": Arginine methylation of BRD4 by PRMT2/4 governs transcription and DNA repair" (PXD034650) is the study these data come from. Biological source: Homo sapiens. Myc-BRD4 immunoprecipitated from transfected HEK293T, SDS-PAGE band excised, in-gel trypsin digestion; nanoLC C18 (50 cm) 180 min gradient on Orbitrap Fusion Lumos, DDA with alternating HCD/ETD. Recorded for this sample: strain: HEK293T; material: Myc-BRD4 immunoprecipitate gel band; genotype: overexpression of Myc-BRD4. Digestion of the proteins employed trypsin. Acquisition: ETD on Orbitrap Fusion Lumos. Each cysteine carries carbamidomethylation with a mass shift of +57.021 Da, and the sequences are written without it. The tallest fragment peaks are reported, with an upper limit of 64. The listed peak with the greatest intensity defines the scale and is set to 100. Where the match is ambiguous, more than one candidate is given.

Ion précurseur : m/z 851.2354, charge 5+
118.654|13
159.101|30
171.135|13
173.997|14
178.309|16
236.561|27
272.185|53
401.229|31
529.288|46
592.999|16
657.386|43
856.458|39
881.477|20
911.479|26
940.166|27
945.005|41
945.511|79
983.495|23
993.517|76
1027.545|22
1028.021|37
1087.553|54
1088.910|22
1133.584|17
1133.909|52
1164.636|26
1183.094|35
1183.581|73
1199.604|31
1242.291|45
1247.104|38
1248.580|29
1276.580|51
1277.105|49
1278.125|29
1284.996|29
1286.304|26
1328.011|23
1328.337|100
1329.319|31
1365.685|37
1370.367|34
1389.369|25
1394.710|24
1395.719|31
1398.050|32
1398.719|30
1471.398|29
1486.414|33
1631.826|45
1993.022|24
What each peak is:
- 159.101: z1 +R
- 272.185: z2 +L
- 401.229: z3 +E
- 529.288: z4 +Q
- 657.386: z5 +K
- 945.005: z16++
- 983.495: z25+++
- 1087.553: z28+++ +SPQ
- 856.458: c8
- 993.517: c9 +H
- 1183.094: c21++
- 1247.104: c22++ +Q
- 1199.604: c32+++
- 1242.291: c33+++ +K
- 1284.996: c34+++ +Q
- 1328.011: c35+++ +E
- 1365.685: c36+++ +L
- 945.511: z16++ isotope
- 1328.337: c35+++ isotope
Best hit: EAPSPLMIHSPQMSQFQSLTHQSPPQQNVQPKKQELR
Confidence: fairly confident, 90%
PTMs: none
Formula: C184H295N55O57S2
Share of listed intensity explained: 48%
Bond coverage: 10 of 36
Protein: Bromodomain-containing protein 4 (BRD4, O60885)
Protein positions: 1061-1097
Organism: Homo sapiens
Observed mass: 4251.141 Da